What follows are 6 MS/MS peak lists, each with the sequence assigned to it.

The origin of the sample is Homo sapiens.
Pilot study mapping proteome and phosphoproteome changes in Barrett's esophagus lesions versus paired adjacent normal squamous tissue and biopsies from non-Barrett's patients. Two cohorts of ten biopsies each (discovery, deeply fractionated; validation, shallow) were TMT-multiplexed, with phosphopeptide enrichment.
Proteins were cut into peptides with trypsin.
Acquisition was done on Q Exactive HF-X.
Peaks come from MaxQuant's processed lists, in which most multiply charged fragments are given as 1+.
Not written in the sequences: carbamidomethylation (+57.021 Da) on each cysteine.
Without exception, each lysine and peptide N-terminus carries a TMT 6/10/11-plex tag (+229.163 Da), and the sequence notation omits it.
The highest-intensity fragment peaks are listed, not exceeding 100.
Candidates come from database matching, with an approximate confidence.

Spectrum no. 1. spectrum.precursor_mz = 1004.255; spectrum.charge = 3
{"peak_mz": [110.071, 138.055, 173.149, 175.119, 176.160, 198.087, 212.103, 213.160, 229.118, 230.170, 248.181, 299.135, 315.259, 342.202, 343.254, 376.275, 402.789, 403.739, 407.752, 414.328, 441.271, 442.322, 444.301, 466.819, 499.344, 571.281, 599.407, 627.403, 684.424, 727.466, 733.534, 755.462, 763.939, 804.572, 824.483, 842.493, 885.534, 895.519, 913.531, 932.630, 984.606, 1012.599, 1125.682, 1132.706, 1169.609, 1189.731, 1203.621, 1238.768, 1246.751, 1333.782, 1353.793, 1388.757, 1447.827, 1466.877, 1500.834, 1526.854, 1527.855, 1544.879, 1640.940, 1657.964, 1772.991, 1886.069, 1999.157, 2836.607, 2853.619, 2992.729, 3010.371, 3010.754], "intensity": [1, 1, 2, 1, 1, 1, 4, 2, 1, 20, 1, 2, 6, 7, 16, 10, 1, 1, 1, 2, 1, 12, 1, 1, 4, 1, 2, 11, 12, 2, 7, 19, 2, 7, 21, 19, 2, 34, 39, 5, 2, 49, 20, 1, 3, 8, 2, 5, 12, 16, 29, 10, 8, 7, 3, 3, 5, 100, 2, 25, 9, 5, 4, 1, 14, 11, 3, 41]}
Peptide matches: {"LVGQGASAVLLDLPNSGGEAQAKK": "very high, 99%"}
Elemental formula: C124[13C]12H231N32[15N]3O40 | Monoisotopic mass: 3009.7431 Da | Protein: 3-hydroxyacyl-CoA dehydrogenase type-2 (HSD17B10, Q99714) | Taxon: Homo sapiens | Observed mass: 3009.743 Da
Annotated peaks:
212.103	int(PN)
213.160	int(VL)
229.118	int(LD)
230.170	whole tag
299.135	int(PNS)
315.259	a1
342.202	int(LLD)
343.254	b1
376.275	y1
402.789	y3++
414.328	a2
441.271	int(VLLD)
442.322	b2
466.819	y4++
499.344	b3
599.407	a4
627.403	b4
684.424	b5
727.466	a6
733.534	y2
755.462	b6
763.939	y11-H2O++
804.572	y3
824.483	b7-H2O
842.493	b7
885.534	a8
895.519	b8-H2O
913.531	b8
932.630	y4
984.606	a9
1012.599	b9
1125.682	b10
1132.706	y6
1189.731	y7
1238.768	b11
1246.751	y8
1333.782	y9
1353.793	b12
1447.827	y10
1466.877	b13
1527.855	y11-NH3
1544.879	y11
1640.940	y12-NH3
1657.964	y12
1772.991	y13
1886.069	y14
1999.157	y15
3010.754	p

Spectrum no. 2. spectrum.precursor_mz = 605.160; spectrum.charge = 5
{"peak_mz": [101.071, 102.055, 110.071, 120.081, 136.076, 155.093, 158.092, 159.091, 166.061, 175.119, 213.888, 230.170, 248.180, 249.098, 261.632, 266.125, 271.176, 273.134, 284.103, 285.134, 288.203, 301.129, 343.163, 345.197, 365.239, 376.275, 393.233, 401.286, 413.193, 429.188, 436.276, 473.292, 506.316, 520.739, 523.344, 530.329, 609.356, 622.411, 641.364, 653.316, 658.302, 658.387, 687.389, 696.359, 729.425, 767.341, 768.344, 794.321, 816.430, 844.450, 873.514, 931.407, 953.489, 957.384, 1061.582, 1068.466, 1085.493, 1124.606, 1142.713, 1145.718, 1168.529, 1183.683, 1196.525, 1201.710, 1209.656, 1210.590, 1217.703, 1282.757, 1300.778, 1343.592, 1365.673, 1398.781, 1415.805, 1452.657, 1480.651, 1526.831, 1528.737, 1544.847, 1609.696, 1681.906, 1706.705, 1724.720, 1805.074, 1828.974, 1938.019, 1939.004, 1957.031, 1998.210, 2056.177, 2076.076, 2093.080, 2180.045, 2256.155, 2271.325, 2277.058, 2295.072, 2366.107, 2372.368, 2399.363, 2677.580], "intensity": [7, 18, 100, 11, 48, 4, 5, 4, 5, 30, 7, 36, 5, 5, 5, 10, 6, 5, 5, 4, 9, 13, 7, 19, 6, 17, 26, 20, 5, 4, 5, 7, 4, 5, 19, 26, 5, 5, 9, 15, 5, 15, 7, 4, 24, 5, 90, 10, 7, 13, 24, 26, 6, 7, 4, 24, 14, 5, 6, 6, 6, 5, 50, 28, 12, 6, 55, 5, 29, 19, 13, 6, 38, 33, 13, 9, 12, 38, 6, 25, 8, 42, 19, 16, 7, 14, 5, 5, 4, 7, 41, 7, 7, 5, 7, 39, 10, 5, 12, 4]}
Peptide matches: {"DPFRKDPNKLVLCEVFK": "high, 90%"}
Elemental formula: C128[13C]16H233N29[15N]4O34S | Monoisotopic mass: 3020.7657 Da | Protein: Glutamine synthetase (GLUL, P15104) | Taxon: Homo sapiens | Observed mass: 3020.764 Da
Annotated peaks:
102.055	imm(E)
120.081	imm(F)
230.170	whole tag
345.197	b1
376.275	y1
506.316	y2-NH3
523.344	y2
609.356	b6++
622.411	y3
1217.703	b6
1805.074	y11
1998.210	b11
2271.325	b13
2677.580	y16

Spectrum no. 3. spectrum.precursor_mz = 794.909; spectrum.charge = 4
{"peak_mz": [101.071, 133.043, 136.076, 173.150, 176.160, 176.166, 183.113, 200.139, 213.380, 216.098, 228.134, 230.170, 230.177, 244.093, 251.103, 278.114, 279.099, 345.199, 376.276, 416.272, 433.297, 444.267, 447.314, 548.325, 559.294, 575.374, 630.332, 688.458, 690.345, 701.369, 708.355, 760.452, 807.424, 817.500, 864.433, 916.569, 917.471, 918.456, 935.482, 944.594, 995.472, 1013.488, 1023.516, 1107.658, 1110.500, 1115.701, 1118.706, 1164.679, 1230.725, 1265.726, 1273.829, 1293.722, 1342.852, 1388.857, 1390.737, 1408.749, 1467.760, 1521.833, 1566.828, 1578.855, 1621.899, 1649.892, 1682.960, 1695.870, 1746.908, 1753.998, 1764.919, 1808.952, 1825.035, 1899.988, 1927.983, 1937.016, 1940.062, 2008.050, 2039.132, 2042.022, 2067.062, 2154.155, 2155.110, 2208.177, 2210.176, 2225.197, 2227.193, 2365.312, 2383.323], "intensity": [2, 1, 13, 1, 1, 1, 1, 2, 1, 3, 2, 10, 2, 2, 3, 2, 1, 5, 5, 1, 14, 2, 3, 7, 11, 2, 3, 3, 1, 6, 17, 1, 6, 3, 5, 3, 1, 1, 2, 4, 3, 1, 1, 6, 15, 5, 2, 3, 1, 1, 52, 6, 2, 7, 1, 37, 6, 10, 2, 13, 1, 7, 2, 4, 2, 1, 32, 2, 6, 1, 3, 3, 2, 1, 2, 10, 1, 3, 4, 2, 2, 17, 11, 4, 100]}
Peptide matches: {"AKTGGAYGEDLGADYNLSQVCDGK": "very high, 99%"}
Elemental formula: C128[13C]12H221N32[15N]3O46S | Monoisotopic mass: 3175.6064 Da | Protein: Fatty acid synthase (FASN, P49327) | Taxon: Homo sapiens | Observed mass: 3175.607 Da
Annotated peaks:
101.071	imm(Q)
133.043	imm(C(cam))
136.076	imm(Y)
216.098	int(TGG)
230.170	whole tag
244.093	int(GAD)
376.276	y1
416.272	y2-NH3
433.297	y2
548.325	y3
559.294	y8-H2O++
690.345	y4-H2O
708.355	y4
807.424	y5
917.471	y6-H2O
918.456	y6-NH3
935.482	y6
944.594	b6
1107.658	b7
1164.679	b8
1265.726	a9
1293.722	b9
1390.737	b10-H2O
1408.749	b10
1521.833	b11
1578.855	b12
1621.899	a13
1649.892	b13
1746.908	b14-H2O
1764.919	b14
1899.988	a15
1927.983	b15
2042.022	b16
2155.110	b17

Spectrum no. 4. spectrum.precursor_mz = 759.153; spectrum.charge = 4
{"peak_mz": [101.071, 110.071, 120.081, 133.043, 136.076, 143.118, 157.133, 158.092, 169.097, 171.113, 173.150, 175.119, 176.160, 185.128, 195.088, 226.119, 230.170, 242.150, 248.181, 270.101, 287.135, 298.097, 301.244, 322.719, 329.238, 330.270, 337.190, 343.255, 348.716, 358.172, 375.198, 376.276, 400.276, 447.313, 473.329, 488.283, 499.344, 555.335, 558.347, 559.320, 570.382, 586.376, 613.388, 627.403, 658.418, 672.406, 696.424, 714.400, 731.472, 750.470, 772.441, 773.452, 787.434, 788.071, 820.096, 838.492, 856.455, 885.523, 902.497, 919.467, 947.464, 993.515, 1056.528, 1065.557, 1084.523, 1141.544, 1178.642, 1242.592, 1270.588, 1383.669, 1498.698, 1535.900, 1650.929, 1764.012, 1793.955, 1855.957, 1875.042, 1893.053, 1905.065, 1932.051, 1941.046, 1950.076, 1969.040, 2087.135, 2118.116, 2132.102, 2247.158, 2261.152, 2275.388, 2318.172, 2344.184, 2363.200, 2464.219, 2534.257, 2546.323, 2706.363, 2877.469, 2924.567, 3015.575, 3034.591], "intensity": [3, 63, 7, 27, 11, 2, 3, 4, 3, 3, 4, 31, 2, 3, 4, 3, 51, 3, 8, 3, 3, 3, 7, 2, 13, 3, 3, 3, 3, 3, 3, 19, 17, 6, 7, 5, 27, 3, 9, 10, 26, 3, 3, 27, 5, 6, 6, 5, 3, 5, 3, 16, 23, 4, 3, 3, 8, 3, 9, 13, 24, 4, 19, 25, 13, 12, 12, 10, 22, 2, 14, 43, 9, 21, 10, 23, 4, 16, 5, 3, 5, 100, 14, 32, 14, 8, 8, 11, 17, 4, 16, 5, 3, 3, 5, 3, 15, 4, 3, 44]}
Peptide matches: {"VAVAGCCHGELDKIYETLALAER": "very high, 99%"}
Elemental formula: C126[13C]8H219N33[15N]2O40S2 | Monoisotopic mass: 3032.5829 Da | Protein: Lariat debranching enzyme (DBR1, Q9UK59) | Taxon: Homo sapiens | Observed mass: 3032.583 Da
Annotated peaks:
110.071	imm(H)
133.043	imm(C(cam))
136.076	imm(Y)
143.118	int(AV-CO)
157.133	int(LA-CO)
158.092	y1-NH3
171.113	int(AV)
175.119	y1
185.128	int(LA)
195.088	int(HG)
230.170	whole tag
242.150	int(AVA)
270.101	int(CH-CO)
287.135	y2-NH3
298.097	int(CH)
301.244	a1
329.238	b1
358.172	y3-NH3
375.198	y3
400.276	b2
488.283	y4
499.344	b3
559.320	y5
570.382	b4
586.376	int(LDK)
627.403	b5
672.406	y6
773.452	y7
787.434	b6
788.071	b17+++
902.497	y8
919.467	a7
947.464	b7
1056.528	a8
1065.557	y9
1084.523	b8
1141.544	b9
1178.642	y10
1242.592	a10
1270.588	b10
1383.669	b11
1498.698	b12
1535.900	y11
1650.929	y12
1764.012	y13
1855.957	b13
1875.042	y14-H2O
1893.053	y14
1932.051	y15-H2O
1941.046	a14
1950.076	y15
1969.040	b14
2087.135	y16
2132.102	b15
2247.158	y17
2261.152	b16
2344.184	b17-H2O
2464.219	y19
2546.323	b19

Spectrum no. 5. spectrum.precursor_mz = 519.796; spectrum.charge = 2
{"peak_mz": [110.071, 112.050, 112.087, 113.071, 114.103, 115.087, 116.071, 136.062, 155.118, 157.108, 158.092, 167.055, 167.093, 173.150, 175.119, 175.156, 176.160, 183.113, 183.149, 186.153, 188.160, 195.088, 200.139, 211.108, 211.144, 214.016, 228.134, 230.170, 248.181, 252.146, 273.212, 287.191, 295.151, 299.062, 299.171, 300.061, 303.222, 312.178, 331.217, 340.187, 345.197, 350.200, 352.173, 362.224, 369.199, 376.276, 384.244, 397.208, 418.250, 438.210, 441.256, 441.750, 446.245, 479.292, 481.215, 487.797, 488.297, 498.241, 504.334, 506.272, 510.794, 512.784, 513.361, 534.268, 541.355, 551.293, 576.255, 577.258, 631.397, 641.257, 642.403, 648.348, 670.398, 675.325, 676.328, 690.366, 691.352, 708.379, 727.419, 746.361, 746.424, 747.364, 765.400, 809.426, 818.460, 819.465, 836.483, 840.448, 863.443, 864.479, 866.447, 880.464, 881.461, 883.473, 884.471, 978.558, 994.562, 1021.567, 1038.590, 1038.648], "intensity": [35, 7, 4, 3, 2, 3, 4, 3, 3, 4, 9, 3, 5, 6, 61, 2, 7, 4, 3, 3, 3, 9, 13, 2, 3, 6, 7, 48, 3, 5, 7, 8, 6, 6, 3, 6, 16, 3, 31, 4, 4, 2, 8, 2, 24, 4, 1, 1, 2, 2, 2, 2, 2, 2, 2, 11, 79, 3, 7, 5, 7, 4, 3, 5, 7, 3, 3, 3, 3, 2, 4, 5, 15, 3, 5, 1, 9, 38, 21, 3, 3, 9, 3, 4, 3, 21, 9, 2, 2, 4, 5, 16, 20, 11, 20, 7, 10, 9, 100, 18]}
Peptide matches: {"TPLEGHR": "high, 95%"}
Elemental formula: C42[13C]4H76N13[15N]O13 | Monoisotopic mass: 1037.5821 Da | Protein: SAM and SH3 domain-containing protein 1 (SASH1, O94885) | Taxon: Homo sapiens | Observed mass: 1037.577 Da
Annotated peaks:
110.071	imm(H)
112.087	imm(R-NH3)
157.108	y1-H2O
158.092	y1-NH3
175.119	y1
230.170	whole tag
295.151	y2-NH3
303.222	a1
312.178	y2
331.217	b1
340.187	int(PLE)
352.173	y3-NH3
369.199	y3
397.208	int(PLEG)
481.215	y4-NH3
498.241	y4
510.794	p-H2O++
513.361	a3
534.268	int(PLEGH)
541.355	b3
642.403	a4
670.398	b4
690.366	y6-H2O
691.352	y6-NH3
708.379	y6
727.419	b5
836.483	a6
864.479	b6
1038.590	p

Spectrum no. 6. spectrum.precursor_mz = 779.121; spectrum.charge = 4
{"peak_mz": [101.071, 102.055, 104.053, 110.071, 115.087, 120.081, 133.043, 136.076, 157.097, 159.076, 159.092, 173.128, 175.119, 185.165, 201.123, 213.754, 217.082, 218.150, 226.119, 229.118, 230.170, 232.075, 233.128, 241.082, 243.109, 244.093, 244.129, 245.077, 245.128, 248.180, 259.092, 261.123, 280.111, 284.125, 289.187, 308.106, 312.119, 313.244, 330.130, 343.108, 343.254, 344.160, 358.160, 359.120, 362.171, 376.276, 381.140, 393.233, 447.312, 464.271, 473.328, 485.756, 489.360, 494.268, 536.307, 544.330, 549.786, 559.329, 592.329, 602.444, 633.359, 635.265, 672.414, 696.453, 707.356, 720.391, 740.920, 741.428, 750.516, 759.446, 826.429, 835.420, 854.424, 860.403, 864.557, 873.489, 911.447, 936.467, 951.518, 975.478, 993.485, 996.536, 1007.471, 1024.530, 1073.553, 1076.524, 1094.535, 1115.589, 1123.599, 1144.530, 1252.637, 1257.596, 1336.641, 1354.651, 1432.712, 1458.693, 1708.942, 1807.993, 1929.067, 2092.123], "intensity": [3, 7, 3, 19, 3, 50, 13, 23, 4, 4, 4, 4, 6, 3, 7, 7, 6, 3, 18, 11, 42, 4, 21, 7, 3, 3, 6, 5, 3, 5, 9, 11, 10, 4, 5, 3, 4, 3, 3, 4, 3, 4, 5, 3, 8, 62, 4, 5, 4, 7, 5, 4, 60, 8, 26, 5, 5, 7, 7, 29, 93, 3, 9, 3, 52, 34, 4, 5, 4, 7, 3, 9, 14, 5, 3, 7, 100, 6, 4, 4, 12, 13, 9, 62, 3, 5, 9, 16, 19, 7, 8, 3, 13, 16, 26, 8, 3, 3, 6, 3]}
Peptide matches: {"YAQDFGLVEEACFPYTGTDSPCK": "very high, 99%"}
Elemental formula: C133[13C]8H207N29[15N]2O44S2 | Monoisotopic mass: 3112.4564 Da | Protein: Dipeptidyl peptidase 1 (CTSC, P53634) | Taxon: Homo sapiens | Observed mass: 3112.455 Da
Annotated peaks:
101.071	imm(Q)
102.055	imm(E)
120.081	imm(F)
133.043	imm(C(cam))
136.076	imm(Y)
159.076	int(TG)
201.123	int(VE-CO)
217.082	int(TD)
229.118	int(VE)
230.170	whole tag
232.075	int(AC)
233.128	int(PY-CO)
241.082	int(EE-H2O)
244.093	int(QD)
245.128	int(FP)
259.092	int(EE)
261.123	int(PY)
280.111	int(CF-CO)
308.106	int(CF)
312.119	int(EEA-H2O)
330.130	int(EEA)
344.160	int(PYT-H2O)
358.160	int(VEE)
362.171	int(PYT)
376.276	y1
393.233	b1
464.271	b2
536.307	y2
592.329	b3
633.359	y3
635.265	int(PYTGTD)
707.356	b4
720.391	y4
826.429	a5
835.420	y5
854.424	b5
911.447	b6
936.467	y6
975.478	y7-H2O
993.485	y7
996.536	a7
1024.530	b7
1076.524	y8-H2O
1094.535	y8
1123.599	b8
1252.637	b9
1257.596	y9
1336.641	y10-H2O
1354.651	y10